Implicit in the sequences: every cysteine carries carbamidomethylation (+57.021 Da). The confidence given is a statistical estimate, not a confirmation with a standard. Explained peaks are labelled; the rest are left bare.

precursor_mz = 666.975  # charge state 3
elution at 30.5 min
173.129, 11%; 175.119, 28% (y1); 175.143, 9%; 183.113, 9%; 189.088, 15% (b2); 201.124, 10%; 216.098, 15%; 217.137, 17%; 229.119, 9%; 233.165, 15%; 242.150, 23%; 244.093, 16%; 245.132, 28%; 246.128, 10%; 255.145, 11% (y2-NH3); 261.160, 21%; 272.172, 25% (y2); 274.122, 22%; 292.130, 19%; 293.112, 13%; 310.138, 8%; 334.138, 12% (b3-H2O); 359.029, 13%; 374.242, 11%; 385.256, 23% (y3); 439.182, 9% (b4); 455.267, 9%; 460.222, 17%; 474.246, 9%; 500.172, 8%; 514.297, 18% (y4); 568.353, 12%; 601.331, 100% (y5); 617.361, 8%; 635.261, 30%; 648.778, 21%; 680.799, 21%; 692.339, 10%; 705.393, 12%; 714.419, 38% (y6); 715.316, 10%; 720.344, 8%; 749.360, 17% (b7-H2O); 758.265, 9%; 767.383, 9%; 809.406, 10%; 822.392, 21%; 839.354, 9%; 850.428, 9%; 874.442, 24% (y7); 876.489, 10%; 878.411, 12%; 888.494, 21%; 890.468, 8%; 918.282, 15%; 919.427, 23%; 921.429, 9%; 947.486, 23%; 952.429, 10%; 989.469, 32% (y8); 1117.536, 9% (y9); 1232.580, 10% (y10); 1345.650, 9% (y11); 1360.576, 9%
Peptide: STYSSQLDQDCLSELPR (firm, 99%)
Modified residues: only the fixed ones
Formula: C82H131N23O33S
Matched intensity: 36%
Bonds covered: 13 of 16
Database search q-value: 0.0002
Protein match: 5'-nucleotidase, cytosolic IB (NT5C1B, M3YQF0)
Protein positions: 271-287
Residues whose order the peaks leave open: S1-T2, Y3-S4, S5-Q6

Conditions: Sample source (organism): Mustela nigripes. Experimental condition: material: semen (pooled by diet group); method: C18 nanoLC 60 min, Orbitrap Exploris 480, data-dependent acquisition. The proteins underwent trypsin digestion.